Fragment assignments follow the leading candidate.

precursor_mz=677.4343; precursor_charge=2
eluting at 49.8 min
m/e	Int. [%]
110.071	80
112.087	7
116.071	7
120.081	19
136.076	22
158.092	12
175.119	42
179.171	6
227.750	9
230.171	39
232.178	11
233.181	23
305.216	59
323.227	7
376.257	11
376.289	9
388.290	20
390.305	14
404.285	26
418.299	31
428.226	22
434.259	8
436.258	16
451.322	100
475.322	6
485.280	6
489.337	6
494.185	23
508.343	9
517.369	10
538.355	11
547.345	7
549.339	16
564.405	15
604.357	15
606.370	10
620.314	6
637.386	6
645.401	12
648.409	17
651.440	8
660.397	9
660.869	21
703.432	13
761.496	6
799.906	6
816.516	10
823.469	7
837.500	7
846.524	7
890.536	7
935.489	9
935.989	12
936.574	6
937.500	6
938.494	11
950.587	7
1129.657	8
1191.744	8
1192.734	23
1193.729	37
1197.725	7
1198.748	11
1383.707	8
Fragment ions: 305.216: whole tag; 390.305: a1+; 418.299: b1+; 451.322: y1+; 538.355: y2+; 547.345: b2+; 604.357: b3+; 651.440: y3+; 703.432: b4+; 816.516: b5+; 936.574: y6+
Top hit: [TMTpro]-LEGVISK[TMTpro] (35%) / [TMTpro]-LEGVLSK[TMTpro] (35%) / [TMTpro]-IEGVISK[TMTpro] (20%)
I/L variants: identical fragment masses.
Observed mass: 1352.854 Da

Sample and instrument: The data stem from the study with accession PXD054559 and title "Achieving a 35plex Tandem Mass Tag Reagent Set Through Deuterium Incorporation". Source organism: Homo sapiens. Recorded for this sample: material: cells. Protease: trypsin. Method used for fragmentation: HCD.